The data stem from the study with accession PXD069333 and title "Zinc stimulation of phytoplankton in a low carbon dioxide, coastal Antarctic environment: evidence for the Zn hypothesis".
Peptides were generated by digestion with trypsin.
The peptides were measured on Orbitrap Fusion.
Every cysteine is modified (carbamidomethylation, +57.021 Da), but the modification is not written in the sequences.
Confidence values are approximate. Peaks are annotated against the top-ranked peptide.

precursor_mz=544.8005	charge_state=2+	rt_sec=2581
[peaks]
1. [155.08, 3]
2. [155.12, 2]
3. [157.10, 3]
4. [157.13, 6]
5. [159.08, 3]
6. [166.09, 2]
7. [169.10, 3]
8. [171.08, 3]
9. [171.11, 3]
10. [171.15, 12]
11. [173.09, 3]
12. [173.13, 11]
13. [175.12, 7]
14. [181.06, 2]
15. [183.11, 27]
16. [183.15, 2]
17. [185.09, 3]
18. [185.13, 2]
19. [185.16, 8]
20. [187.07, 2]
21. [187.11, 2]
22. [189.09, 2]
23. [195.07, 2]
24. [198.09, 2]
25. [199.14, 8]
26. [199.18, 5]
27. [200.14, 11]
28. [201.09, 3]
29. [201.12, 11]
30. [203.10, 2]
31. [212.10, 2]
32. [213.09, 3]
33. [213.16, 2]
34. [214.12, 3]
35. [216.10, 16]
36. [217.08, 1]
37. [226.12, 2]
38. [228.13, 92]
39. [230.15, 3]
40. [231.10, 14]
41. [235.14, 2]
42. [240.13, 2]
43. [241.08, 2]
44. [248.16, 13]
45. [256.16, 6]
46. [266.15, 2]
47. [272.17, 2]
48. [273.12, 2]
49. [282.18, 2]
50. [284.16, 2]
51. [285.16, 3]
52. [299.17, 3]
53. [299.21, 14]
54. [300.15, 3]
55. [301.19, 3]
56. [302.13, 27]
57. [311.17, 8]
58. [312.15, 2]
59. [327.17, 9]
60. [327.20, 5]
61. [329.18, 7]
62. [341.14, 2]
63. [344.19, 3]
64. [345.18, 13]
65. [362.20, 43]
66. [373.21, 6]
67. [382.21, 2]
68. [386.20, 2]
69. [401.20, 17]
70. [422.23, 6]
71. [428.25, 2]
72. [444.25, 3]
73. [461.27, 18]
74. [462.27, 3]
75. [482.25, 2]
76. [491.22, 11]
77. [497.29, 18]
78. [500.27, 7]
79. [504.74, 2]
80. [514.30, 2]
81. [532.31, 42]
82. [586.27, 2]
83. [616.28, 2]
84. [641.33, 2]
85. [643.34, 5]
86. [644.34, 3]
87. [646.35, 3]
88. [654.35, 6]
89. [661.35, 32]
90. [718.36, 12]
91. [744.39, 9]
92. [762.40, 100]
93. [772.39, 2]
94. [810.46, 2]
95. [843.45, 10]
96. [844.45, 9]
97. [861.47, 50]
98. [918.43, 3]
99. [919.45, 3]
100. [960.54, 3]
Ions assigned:
* 248.16 = y2
* 362.20 = y3
* 461.27 = y4
* 532.31 = y5
* 661.35 = y6
* 762.40 = y7
* 861.47 = y8
* 960.54 = y9
* 228.13 = b3
* 327.20 = b4
* 428.25 = b5
* 230.15 = y2-H2O
* 344.19 = y3-H2O
* 345.18 = y3-NH3
* 444.25 = y4-NH3
* 514.30 = y5-H2O
* 643.34 = y6-H2O
* 744.39 = y7-H2O
* 843.45 = y8-H2O
* 844.45 = y8-NH3
* 422.23 = y8-H2O++
* 500.27 = y10-H2O++
* 200.14 = a3
* 299.21 = a4
* 157.10 = int(GV)
* 171.11 = int(AV)
* 171.15 = int(VV-CO)
* 173.09 = int(EA-CO)
* 173.13 = int(VT-CO)
* 183.11 = int(VT-H2O)
* 198.09 = int(NT-H2O)
* 199.14 = int(VV)
* 201.09 = int(EA)
* 201.12 = int(VT)
* 203.10 = int(TE-CO)
* 213.09 = int(TE-H2O)
* 214.12 = int(VN)
* 216.10 = int(NT)
* 231.10 = int(TE)
* 256.16 = int(GVV)
* 285.16 = int(AVN)
* 300.15 = int(EAV)
* 302.13 = int(TEA)
* 386.20 = int(AVNT)
* 401.20 = int(VTEA)
Peptide: AGVVTEAVNTK (high)
PTMs: none
Formula: C46H81N13O17
Share of listed intensity explained: 78%
Bonds covered: 8 of 10
Observed mass: 1087.586 Da